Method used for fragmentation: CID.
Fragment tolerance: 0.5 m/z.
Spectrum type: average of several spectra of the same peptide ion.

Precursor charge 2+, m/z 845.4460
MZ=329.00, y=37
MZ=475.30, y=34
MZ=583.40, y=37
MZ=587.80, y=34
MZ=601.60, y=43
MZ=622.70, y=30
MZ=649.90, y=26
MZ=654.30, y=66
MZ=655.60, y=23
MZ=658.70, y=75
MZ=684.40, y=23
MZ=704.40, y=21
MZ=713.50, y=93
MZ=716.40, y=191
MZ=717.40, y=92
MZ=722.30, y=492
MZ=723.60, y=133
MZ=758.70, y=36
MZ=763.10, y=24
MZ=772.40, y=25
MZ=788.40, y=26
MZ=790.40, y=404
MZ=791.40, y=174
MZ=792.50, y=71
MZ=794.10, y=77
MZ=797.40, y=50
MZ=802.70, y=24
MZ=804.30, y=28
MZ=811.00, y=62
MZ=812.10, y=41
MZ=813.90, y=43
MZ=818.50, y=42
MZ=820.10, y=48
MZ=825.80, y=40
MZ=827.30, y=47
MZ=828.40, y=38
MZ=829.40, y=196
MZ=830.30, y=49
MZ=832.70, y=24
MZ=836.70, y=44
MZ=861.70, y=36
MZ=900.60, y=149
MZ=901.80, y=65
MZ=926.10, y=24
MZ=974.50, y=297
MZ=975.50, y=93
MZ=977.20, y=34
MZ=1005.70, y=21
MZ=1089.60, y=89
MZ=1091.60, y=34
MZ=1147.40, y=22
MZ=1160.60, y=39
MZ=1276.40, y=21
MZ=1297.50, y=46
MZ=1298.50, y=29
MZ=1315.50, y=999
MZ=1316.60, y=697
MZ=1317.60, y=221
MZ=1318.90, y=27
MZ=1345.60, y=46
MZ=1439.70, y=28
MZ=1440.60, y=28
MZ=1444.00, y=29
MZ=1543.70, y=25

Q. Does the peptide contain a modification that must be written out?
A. No reportable modification.

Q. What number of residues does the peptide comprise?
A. The peptide has 15 residues.

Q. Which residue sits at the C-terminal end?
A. K, lysine.

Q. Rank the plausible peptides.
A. VFKPEDIAPAFEQAK - very high

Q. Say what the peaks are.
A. 475.30: y4 | 790.40: y7 | 974.50: y9 | 1089.60: y10 | 1315.50: y12 | 722.30: y13^2+ | 716.40: b6 | 829.40: b7 | 900.60: b8 | 1543.70: b14 | 772.40: y7-18 | 713.50: y13-18^2+ | 583.40: b5-18 | 717.40: b6 isotope | 791.40: y7 isotope | 830.30: b7 isotope | 975.50: y9 isotope | 1316.60: y12 isotope

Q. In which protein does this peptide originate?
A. Glyoxylate carboligase (gcl, P0AEP7), residues 525 to 539.

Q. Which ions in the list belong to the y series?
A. y4, y7, y9, y10, y12 and y13.